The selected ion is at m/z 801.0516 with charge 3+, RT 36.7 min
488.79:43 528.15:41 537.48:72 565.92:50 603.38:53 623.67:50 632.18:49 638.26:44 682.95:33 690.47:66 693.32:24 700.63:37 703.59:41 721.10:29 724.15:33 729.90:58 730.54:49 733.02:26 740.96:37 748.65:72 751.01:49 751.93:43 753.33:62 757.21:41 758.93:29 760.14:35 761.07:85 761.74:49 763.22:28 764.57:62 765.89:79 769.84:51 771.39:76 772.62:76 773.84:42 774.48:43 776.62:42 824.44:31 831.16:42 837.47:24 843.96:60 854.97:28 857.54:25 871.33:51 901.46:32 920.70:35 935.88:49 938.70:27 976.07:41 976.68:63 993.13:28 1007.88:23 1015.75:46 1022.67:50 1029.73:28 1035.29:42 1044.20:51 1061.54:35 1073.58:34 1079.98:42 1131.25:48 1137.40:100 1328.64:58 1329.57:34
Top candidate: KNEGTYYSPSGSGPPPSGSHVAPK [secure]
Modifications: none
Molecular formula: C105H157N29O36
Theoretical neutral mass: 2400.1346 Da
Precursor error: -0.7 ppm
Matched intensity: 24%
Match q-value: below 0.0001
Species: Bos taurus
Matched peaks:
* 565.92 = y12++
* 638.26 = y6+ or y14++
* 693.32 = b6+
* 721.10 = y16-H2O++
* 729.90 = y16++
* 761.74 = b15++
* 854.97 = y18++
* 976.68 = y10+
* 1015.75 = y21++
* 1044.20 = b21++
* 1073.58 = y11+
* 1079.98 = y22++ or b22++
* 1137.40 = y23++
* 1328.64 = b13+
* 1329.57 = b13+ isotope

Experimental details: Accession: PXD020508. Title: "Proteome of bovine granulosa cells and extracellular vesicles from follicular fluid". Origin (species): Bos taurus. Sample details: material: follicular fluid extracellular vesicles; setting: small antral follicles 3-6 mm; extract: SDS-PAGE 10 bands, in-gel trypsin digest. Digested with trypsin. Spectra were acquired on LTQ Orbitrap Velos. Fragment tolerance: 0.5 m/z.